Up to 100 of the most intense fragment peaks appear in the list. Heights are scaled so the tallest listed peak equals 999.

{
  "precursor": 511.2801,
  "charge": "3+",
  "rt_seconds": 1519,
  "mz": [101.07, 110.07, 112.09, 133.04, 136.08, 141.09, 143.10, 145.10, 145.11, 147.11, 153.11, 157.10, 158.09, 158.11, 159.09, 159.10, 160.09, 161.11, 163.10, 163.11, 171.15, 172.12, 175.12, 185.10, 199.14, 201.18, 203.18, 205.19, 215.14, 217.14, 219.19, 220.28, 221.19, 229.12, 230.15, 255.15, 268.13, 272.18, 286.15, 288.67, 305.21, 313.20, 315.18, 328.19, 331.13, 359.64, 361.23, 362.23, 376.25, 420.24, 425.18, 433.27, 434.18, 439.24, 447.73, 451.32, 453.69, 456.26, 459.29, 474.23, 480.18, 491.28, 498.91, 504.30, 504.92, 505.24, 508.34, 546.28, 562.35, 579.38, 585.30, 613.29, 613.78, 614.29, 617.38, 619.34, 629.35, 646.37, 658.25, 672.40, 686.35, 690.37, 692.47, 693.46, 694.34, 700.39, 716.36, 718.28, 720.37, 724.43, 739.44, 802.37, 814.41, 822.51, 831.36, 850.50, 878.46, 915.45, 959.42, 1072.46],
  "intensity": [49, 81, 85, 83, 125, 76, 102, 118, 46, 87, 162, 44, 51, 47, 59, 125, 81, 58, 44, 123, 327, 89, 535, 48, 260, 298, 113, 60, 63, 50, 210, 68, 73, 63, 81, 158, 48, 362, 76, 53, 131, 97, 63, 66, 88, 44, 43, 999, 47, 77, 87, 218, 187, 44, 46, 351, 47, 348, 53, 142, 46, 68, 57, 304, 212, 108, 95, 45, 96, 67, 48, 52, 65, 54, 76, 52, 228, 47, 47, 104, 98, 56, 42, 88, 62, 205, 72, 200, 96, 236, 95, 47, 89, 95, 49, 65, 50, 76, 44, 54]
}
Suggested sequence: (itraq8)-QALTGATEPSPR
Confidence: near certain
Modified residues: an iTRAQ 8-plex tag on the N-terminus; Theoretical neutral mass: 1530.8309 Da; Error: -8.1 ppm; Intensity explained: 22%; Bond coverage: 9 of 11; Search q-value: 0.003; Order not shown by the fragments: G5-A6, P9-S10
Peak assignments: 175.12 -> y1+; 272.18 -> y2+; 456.26 -> y4+; 585.30 -> y5+; 686.35 -> y6+; 814.41 -> y8+; 915.45 -> y9+; 433.27 -> b1+; 504.30 -> b2+; 617.38 -> b3+; 158.09 -> y1-NH3+; 255.15 -> y2-NH3+; 439.24 -> y4-NH3+; 101.07 -> immonium Q; 112.09 -> immonium R-NH3

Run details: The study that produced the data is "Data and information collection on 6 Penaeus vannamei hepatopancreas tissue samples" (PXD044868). The specimen is from Penaeus vannamei. Experimental condition: material: hepatopancreas; treatment: white spot syndrome virus infection; time: 12 h post infection. Proteins were cut into peptides with trypsin. The mass spectrometer was Q Exactive HF.